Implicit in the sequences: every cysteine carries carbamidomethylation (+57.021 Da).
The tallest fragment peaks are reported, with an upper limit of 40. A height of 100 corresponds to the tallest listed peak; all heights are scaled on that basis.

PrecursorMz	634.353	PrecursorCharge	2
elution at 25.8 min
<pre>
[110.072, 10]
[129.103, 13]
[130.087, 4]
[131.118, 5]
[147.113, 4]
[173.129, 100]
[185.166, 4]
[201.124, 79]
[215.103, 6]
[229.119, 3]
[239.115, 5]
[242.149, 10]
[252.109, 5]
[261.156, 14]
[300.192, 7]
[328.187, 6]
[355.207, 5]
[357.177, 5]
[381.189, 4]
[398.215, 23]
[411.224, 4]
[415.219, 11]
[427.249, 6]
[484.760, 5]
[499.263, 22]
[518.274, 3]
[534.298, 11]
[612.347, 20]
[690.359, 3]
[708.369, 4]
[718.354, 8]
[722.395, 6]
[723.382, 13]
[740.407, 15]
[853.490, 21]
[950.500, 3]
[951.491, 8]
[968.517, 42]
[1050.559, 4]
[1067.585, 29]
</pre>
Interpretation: SLVDLQLTHNK (near certain)
Molecular formula: C55H94N16O18
Theoretical neutral mass: 1266.6932 Da
Explained intensity: 93%
Bond coverage: 9 of 10
Measured neutral mass: 1266.691 Da
Marked peaks:
<pre>
[110.072, 10] "imm. H"
[129.103, 13] "y1-H2O+"
[130.087, 4] "y1-NH3+"
[131.118, 5] "unknown"
[147.113, 4] "y1+"
[173.129, 100] "a2+"
[185.166, 4] "unknown"
[201.124, 79] "b2+"
[215.103, 6] "internal VD"
[229.119, 3] "internal DL"
[239.115, 5] "internal TH"
[242.149, 10] "internal LQ"
[252.109, 5] "internal HN"
[261.156, 14] "y2+"
[300.192, 7] "b3+"
[328.187, 6] "internal LVD"
[355.207, 5] "unknown"
[357.177, 5] "internal DLQ"
[381.189, 4] "y3-NH3+"
[398.215, 23] "y3+"
[411.224, 4] "unknown"
[415.219, 11] "b4+"
[427.249, 6] "y7++"
[484.760, 5] "y8++"
[499.263, 22] "y4+"
[518.274, 3] "unknown"
[534.298, 11] "y9++"
[612.347, 20] "y5+"
[690.359, 3] "unknown"
[708.369, 4] "unknown"
[718.354, 8] "unknown"
[722.395, 6] "y6-H2O+"
[723.382, 13] "y6-NH3+"
[740.407, 15] "y6+"
[853.490, 21] "y7+"
[950.500, 3] "y8-H2O+"
[951.491, 8] "y8-NH3+"
[968.517, 42] "y8+"
[1050.559, 4] "y9-NH3+"
[1067.585, 29] "y9+"
</pre>

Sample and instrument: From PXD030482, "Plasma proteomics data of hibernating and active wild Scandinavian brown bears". The sample analysed here came from Ursus arctos arctos. For digestion, trypsin was used. How were the spectra acquired? On Q Exactive HF, using HCD.